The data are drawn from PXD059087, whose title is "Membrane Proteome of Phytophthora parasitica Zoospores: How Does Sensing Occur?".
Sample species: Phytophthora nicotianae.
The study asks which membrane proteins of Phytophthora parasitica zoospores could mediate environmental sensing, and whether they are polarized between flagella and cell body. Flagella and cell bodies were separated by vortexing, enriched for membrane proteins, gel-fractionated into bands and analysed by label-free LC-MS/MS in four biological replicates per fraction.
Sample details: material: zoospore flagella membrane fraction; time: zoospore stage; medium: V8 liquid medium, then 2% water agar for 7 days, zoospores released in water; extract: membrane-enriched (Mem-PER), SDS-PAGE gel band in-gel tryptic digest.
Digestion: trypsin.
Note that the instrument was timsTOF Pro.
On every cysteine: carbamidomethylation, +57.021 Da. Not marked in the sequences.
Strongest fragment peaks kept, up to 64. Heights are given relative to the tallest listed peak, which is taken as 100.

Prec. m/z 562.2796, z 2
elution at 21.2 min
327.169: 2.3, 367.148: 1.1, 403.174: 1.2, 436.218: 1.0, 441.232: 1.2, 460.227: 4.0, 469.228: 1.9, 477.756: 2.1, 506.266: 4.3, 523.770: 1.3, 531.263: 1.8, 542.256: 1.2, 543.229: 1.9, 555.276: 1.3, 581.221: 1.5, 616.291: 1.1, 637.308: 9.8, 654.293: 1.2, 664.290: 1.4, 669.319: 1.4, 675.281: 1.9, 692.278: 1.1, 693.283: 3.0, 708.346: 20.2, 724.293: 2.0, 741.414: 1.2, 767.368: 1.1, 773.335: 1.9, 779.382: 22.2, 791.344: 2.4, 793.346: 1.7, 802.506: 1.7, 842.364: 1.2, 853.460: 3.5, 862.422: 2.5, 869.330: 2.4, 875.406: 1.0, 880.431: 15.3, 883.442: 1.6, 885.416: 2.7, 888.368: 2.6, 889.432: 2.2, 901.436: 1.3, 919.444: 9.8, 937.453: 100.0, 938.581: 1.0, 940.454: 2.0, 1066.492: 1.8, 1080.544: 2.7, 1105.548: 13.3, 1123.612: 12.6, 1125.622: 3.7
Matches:
1. SVGTAAMEMVK, 0.99
Elemental formula: C46H82N12O16S2
Monoisotopic mass: 1122.5413 Da
Precursor error: +3.0 ppm
Intensity explained: 67%
Bond coverage: 6 of 10
Measured neutral mass: 1122.545 Da
Order taken from the database: S1-V2, E8-K11
Peaks accounted for: 506.266 y4, 637.308 y5, 708.346 y6, 779.382 y7, 880.431 y8, 937.453 y9, 469.228 y9++, 862.422 y8-H2O, 919.444 y9-H2O, 460.227 y9-H2O++, 327.169 b4-H2O